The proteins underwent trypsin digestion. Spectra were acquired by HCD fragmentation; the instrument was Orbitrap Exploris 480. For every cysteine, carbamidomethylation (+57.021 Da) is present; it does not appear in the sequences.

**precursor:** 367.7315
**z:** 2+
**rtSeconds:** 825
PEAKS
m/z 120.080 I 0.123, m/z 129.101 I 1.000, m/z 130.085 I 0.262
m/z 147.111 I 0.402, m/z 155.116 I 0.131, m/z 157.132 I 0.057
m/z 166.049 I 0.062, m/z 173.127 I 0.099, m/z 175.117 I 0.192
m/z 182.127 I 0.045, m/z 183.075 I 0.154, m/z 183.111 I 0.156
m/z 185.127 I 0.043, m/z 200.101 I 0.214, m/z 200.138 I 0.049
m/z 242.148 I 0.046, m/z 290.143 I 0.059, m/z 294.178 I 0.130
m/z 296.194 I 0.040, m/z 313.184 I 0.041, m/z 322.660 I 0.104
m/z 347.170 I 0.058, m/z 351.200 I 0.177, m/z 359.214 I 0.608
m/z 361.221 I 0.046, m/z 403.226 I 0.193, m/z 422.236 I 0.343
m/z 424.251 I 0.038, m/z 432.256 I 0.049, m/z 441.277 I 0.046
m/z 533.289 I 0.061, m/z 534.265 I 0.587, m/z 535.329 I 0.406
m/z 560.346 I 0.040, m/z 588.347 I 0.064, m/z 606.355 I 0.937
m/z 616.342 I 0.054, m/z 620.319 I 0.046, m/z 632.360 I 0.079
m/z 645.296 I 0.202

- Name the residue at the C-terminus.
  Lysine, written K.

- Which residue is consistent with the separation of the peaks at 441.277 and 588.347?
  That is a gap of 147.070, so it matches phenylalanine (F) (residue mass 147.068).

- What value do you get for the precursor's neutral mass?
  It is 733.448 Da, since (m/z − 1.00728) × 2 gives that value.

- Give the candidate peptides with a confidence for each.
  KAIAGFK
Conf.: 0.99
Alternative assignments: none found

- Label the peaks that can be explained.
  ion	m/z
immonium F	120.08
y1-H2O	129.10
y1-NH3	130.09
y1	147.11
AI-CO internal	157.13
b2-H2O	182.13
b2-NH3	183.11
AI internal	185.13
b2	200.14
IAG internal	242.15
y2	294.18
b3-NH3	296.19
AIAG internal	313.18
y3	351.20
precursor-NH3++	359.21
y4	422.24
b5-NH3	424.25
b5	441.28
a6	560.35
b6	588.35
y6	606.36

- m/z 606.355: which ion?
  mz=606.355; ion=y6; description=the last 6 residues (AIAGFK), charge 1+

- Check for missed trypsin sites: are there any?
  Missed sites: 1, after K1.

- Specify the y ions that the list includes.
  y1, y2, y3, y4 and y6.

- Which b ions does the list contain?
  b2, b5 and b6.